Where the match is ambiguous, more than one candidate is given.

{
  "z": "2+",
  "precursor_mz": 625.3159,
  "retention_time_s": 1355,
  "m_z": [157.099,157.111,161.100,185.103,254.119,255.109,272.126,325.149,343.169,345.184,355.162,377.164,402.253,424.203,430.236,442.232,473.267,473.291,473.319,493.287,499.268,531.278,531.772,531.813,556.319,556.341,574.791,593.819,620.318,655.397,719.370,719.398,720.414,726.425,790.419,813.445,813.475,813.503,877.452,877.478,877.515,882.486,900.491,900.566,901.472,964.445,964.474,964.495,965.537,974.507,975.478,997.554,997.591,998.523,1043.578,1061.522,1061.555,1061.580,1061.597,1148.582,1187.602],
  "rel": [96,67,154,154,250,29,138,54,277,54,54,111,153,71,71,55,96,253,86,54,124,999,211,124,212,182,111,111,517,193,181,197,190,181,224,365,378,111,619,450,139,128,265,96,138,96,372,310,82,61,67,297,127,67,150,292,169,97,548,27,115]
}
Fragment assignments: 402.253 = y4+, 473.291 = y5+ +A, 620.318 = y6+ +M[Oxidation], 719.398 = y7+ +V, 790.419 = y8+ +A, 877.452 = y9+ +S, 964.495 = y10+ +S, 1061.555 = y11+ +P, 531.278 = y11++, 1148.582 = y12+ +S, 574.791 = y12++, 157.111 = y1-H2O+, 556.319 = y6-CH4SO+, 655.397 = y7-CH4SO+, 726.425 = y8-CH4SO+, 813.475 = y9-CH4SO+, 430.236 = y9-H2O++, 900.491 = y10-CH4SO+, 997.554 = y11-CH4SO+, 1043.578 = y11-H2O+, 355.162 = b4-H2O+, 254.119 = internal SPS-H2O, 272.126 = internal SPS, 343.169 = internal PSSA, 345.184 = internal SSAV, 442.232 = internal PSSAV, 531.772 = y11++ isotope
Possible peptides:
#1 TSPSSAVM[Oxidation]AGGLR [very strong, 99%]
Backbone bonds with an ion: 9 of 12; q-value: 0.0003; Order not shown by the fragments: G10-R13

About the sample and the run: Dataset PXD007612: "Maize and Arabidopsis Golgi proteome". Organisms in this study: Arabidopsis thaliana and Zea mays. Proteins were digested with trypsin. Acquisition instrument: TripleTOF 5600.